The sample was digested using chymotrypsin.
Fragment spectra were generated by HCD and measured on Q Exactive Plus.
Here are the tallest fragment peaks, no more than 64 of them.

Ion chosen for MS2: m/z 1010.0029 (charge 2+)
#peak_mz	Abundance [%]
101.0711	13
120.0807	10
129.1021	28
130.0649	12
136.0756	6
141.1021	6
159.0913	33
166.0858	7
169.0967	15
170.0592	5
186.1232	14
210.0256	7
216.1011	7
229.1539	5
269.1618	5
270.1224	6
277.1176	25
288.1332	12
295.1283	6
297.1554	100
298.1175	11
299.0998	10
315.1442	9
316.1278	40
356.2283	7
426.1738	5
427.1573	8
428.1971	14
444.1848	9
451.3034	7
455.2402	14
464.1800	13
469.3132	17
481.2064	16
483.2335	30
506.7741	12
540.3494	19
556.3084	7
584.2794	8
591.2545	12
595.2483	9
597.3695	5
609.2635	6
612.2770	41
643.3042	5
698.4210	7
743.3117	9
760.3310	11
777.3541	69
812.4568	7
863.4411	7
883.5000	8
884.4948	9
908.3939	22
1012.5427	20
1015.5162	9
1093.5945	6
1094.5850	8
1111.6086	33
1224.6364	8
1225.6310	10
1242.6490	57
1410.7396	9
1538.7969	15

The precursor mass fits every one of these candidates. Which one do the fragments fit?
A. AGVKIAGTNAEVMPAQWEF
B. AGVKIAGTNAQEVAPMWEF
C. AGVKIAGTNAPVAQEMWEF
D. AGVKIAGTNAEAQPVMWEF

A (AGVKIAGTNAEVMPAQWEF).

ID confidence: very high
What each peak is: a2 at 101.0711, imm F at 120.0807, int. PA-CO at 141.1021, imm W at 159.0913, y1 at 166.0858, int. PA at 169.0967, y2-H2O at 277.1176, int. WE-CO at 288.1332, y2 at 295.1283, int. PAQ at 297.1554, int. WE-H2O at 298.1175, int. QW at 315.1442, int. WE at 316.1278, b4 at 356.2283, int. QWE-H2O at 426.1738, int. MPAQ at 428.1971, int. QWE at 444.1848, b5-H2O at 451.3034, b5 at 469.3132, y3 at 481.2064, int. PAQW at 483.2335, b11^2 at 506.7741, b6 at 540.3494, b12^2 at 556.3084, y4-H2O at 591.2545, b7 at 597.3695, y4 at 609.2635, int. PAQWE at 612.2770, b8 at 698.4210, y6-NH3 at 760.3310, y6 at 777.3541, b9 at 812.4568, b10 at 883.5000, y7 at 908.3939, b11 at 1012.5427, b12-H2O at 1093.5945, b12-NH3 at 1094.5850, b12 at 1111.6086, b13-H2O at 1224.6364, b13-NH3 at 1225.6310, b13 at 1242.6490, b15 at 1410.7396, b16 at 1538.7969